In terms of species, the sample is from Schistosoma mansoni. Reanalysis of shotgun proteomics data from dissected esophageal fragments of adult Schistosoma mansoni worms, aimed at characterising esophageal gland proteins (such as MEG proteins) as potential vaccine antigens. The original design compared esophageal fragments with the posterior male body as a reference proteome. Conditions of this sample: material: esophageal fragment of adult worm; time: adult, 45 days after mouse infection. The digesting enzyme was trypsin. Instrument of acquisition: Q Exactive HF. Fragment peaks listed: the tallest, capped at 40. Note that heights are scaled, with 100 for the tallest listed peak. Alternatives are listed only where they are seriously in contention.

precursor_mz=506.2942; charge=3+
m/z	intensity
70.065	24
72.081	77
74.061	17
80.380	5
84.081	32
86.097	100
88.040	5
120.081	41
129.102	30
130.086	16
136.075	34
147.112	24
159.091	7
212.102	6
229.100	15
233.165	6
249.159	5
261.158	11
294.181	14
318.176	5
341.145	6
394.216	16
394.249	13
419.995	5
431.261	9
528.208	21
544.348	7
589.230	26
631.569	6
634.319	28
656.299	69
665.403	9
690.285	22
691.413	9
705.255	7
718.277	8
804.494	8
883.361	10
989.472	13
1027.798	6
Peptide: LTSPNTVIFLIGNK (0.99)
Chemical formula: C70H117N17O20 | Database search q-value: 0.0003 | Observed mass: 1515.861 Da | Stretches of unproven order: L1-V7
Annotation:
86.097 → Imm-L/I
72.081 → Imm-V
120.081 → Imm-F
84.081 → Imm-K-NH3
129.102 → y1-H2O
70.065 → Imm-P
147.112 → y1
74.061 → y1^2
130.086 → y1-NH3
261.158 → y2
431.261 → y4
691.413 → y6
804.494 → y7
544.348 → y5
212.102 → internal PN
318.176 → y3